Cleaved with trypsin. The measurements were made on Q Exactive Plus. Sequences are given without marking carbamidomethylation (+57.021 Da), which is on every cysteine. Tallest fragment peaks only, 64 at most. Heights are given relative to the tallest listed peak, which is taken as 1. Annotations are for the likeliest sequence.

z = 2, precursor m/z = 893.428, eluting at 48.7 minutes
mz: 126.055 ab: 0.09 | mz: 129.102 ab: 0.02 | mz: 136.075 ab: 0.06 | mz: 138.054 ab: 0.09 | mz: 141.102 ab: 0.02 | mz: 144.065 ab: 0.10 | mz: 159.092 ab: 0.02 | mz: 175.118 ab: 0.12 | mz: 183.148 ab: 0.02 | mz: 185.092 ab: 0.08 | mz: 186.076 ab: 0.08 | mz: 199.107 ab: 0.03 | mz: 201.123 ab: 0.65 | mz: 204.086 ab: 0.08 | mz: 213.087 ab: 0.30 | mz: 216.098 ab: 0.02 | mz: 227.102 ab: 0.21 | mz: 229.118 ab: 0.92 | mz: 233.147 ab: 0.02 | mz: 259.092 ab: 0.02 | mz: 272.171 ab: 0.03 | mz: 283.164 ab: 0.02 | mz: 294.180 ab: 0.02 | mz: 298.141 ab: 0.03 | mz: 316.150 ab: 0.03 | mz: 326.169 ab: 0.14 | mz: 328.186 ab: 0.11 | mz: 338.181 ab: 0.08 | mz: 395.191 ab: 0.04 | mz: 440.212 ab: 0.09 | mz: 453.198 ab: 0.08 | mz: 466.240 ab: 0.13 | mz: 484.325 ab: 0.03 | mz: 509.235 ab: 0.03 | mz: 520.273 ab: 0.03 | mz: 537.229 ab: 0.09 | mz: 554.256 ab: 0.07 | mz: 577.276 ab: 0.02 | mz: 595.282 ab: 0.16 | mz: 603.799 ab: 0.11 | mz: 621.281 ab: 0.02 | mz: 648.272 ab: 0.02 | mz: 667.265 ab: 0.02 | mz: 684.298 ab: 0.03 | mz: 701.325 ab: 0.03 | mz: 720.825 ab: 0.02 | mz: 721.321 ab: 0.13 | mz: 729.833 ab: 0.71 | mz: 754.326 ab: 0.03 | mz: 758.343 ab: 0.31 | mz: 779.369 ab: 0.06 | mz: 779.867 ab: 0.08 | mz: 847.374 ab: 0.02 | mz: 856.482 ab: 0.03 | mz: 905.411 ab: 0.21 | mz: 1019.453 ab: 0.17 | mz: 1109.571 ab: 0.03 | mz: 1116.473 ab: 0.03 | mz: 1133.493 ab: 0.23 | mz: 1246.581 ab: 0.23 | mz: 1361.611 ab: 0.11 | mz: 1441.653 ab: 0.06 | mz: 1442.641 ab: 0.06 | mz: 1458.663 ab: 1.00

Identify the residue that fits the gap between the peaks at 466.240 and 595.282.
The two peaks differ by 129.042; this matches glutamate (E), residue mass 129.043.

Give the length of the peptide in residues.
Length: 14 residues.

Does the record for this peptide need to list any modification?
Nope.

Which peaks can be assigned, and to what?
y11	1458.663
b2	229.118
y11^2	729.833
a2	201.123
y5	758.343
internal PD	213.087
y9	1246.581
y8	1133.493
y6	905.411
y7	1019.453
y4	595.282
internal PDL	326.169
y11-NH3^2	721.321
y3	466.240
y1	175.118
y10	1361.611
b3	328.186
internal PDLN	440.212
y2	338.181
internal PD-CO	185.092
y12^2 iso1	779.867
internal PDLNN	554.256
y12^2	779.369
Imm-Y	136.075
y8-NH3	1116.473
internal PDLNNF	701.325
y11-H2O^2	720.825
y4-H2O	577.276

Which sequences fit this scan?
DLVPDLNNFYEQYR
P(correct): 0.99
Other possibilities: none found